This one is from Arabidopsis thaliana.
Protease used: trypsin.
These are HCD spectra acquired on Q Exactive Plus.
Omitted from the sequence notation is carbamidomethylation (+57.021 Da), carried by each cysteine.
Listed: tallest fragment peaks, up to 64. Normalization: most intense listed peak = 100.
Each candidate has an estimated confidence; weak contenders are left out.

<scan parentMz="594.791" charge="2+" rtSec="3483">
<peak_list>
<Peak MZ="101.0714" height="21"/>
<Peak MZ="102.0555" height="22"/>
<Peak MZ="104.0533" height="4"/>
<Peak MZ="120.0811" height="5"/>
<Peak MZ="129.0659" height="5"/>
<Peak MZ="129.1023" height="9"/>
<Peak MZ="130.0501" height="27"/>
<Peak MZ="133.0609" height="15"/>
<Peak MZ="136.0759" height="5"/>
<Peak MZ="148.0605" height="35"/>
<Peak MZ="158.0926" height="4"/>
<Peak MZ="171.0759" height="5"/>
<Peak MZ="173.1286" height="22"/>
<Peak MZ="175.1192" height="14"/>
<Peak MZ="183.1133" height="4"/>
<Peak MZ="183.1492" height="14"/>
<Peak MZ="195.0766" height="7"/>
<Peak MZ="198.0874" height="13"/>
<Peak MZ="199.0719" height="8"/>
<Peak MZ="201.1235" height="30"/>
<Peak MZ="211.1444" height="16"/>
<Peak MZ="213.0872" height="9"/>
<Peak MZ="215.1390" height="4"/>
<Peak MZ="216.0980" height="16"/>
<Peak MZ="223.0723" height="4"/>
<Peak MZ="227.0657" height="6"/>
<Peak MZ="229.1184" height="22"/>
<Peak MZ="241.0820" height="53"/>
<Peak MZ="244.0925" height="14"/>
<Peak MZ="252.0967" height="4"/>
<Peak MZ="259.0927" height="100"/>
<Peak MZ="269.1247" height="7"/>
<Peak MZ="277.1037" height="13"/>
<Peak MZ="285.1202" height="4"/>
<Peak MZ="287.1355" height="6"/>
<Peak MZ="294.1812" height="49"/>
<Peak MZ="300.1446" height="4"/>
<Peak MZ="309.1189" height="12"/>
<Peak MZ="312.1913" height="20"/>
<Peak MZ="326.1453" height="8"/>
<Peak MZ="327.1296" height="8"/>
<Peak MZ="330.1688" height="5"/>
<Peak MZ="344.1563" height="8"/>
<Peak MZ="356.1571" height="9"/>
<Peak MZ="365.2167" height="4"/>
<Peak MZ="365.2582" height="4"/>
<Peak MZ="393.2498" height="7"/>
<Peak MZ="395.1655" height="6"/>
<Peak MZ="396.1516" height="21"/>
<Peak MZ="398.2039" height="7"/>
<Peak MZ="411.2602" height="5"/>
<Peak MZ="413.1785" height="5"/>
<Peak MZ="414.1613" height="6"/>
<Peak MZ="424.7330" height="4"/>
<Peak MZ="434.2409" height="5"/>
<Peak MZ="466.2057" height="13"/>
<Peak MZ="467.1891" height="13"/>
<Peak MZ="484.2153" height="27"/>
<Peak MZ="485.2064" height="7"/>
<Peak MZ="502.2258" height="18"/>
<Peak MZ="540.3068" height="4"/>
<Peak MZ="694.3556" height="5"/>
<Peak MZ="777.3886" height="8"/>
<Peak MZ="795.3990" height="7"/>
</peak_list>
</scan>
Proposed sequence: QSQSAPLTVEE (0.99)
Formula: C49H81N13O21
Intensity explained: 52%
Bonds covered: 5 of 10
Protein match: ATP synthase subunit alpha, chloroplastic (atpA, P56757)
Measured neutral mass: 1187.567 Da
Annotation: 101.0714 is a1, 102.0555 is Imm-E, 130.0501 is y1-H2O, 148.0605 is y1, 198.0874 is b2-H2O, 199.0719 is b2-NH3, 216.0980 is b2, 259.0927 is y2-H2O, 269.1247 is internal-QSA-H2O, 277.1037 is y2, 287.1355 is internal-QSA, 294.1812 is internal-PLT-H2O, 312.1913 is internal-PLT, 326.1453 is b3-H2O, 327.1296 is b3-NH3, 330.1688 is internal-TVE, 344.1563 is b3, 411.2602 is internal-PLTV, 413.1785 is b4-H2O, 414.1613 is b4-NH3, 484.2153 is b5-H2O, 502.2258 is b5, 540.3068 is internal-PLTVE, 694.3556 is b7-H2O, 795.3990 is b8-H2O